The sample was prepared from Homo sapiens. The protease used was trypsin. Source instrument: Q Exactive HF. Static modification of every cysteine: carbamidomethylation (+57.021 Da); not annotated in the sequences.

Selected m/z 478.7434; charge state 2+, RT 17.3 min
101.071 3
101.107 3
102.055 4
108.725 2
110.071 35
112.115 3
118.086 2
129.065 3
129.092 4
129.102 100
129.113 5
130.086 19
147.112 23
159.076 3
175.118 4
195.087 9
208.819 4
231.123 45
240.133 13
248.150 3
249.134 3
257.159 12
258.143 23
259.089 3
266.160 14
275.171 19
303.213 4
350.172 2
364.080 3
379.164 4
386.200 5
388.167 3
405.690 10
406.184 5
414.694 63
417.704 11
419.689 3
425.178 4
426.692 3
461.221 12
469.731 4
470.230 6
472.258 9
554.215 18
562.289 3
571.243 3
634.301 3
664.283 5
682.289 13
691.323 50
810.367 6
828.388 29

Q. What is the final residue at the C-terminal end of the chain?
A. Lysine [K].

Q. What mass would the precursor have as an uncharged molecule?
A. Result 955.472 Da; calc: (m/z − 1.00728) × 2.

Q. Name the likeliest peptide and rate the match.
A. {"KHGTEEQK": "99%"}

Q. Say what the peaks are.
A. 101.071 [immonium Q], 101.107 [a1], 102.055 [immonium E], 110.071 [immonium H], 129.102 [y1-H2O], 130.086 [y1-NH3], 147.112 [y1], 159.076 [internal-GT], 195.087 [internal-HG], 248.150 [b2-H2O], 249.134 [b2-NH3], 257.159 [y2-H2O], 258.143 [y2-NH3], 266.160 [b2], 275.171 [y2], 386.200 [y3-H2O], 405.690 [b7++], 406.184 [y7-NH3++], 414.694 [y7++], 425.178 [internal-HGTE], 469.731 [precursor-H2O++], 470.230 [precursor-NH3++], 634.301 [y5], 691.323 [y6], 810.367 [b7], 828.388 [y7]